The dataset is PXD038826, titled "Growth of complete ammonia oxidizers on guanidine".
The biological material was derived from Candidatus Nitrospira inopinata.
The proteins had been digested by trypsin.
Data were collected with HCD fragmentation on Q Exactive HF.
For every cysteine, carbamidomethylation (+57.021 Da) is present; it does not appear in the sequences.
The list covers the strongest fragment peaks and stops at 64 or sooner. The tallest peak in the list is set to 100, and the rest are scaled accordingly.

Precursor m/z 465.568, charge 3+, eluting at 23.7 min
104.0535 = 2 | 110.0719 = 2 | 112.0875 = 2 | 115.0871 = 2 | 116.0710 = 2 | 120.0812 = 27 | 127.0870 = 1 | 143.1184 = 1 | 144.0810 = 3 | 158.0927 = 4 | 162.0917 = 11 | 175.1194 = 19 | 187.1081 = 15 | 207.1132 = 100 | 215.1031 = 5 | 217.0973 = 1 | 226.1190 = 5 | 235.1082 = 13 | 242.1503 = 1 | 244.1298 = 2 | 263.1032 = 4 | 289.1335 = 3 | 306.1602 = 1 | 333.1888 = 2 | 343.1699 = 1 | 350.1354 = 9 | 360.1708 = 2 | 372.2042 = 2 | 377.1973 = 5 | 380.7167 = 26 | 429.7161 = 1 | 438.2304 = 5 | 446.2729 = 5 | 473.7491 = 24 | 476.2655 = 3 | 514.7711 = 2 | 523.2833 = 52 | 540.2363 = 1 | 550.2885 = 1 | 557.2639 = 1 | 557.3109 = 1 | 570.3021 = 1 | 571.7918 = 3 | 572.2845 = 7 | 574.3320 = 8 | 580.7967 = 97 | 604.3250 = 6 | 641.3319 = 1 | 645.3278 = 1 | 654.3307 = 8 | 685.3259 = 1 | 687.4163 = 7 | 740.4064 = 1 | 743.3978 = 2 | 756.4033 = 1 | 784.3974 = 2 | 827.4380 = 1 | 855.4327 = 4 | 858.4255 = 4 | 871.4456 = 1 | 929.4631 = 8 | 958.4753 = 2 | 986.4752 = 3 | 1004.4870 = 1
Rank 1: SFDVADRQVAMR
Confidence: very high
Mods: none
Molecular formula: C58H95N19O19S
Calculated mass: 1393.6772 Da
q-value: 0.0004
Source protein: Lipoprotein (NITINOP_3323, A0A0S4KV72)
Location: 51-62
Residues whose order the peaks leave open: none
Annotation: 104.05 = Imm-M, 112.09 = Imm-R-17, 120.08 = Imm-F, 158.09 = y1-17, 175.12 = y1, 187.11 = internal DV-28, 207.11 = a2, 215.10 = internal DV, 217.10 = b2-18, 235.11 = b2, 263.10 = internal FD, 289.13 = y2-17, 306.16 = y2, 350.14 = b3, 360.17 = y3-17, 372.20 = y6-17^2, 377.20 = y3, 380.72 = y6^2, 429.72 = y7-17^2, 438.23 = y7^2, 473.75 = y8^2, 476.27 = y4, 514.77 = y9-17^2, 523.28 = y9^2, 571.79 = y10-18^2, 572.28 = y10-17^2, 580.80 = y10^2, 604.33 = y5, 645.33 = y11-18^2, 654.33 = y11^2, 743.40 = y6-17, 858.43 = y7-17, 929.46 = y8-17